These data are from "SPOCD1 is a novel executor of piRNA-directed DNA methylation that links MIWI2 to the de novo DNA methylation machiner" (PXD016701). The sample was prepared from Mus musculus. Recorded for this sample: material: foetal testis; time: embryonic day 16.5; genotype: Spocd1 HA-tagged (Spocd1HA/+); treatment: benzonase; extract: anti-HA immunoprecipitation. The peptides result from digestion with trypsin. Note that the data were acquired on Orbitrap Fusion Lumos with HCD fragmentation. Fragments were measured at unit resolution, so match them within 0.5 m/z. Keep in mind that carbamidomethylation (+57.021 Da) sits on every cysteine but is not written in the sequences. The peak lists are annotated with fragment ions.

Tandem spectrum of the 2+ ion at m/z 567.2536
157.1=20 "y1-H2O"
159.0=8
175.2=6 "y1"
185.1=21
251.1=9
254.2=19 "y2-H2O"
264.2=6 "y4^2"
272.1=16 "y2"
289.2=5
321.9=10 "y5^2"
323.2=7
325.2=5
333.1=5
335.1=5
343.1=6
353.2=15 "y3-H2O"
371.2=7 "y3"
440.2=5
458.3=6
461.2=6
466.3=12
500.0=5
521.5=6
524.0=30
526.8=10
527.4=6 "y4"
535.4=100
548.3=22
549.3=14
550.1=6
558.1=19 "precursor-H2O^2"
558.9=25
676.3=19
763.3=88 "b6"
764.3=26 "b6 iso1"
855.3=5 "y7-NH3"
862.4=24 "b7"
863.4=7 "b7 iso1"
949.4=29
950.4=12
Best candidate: NM[Oxidation]DDDRVPR
Confidence: 98%
Modified residues: oxidation on M2; Error: -0.4 ppm; Intensity explained: 42%; Bond coverage: 5 of 8; Protein's organism: Mus musculus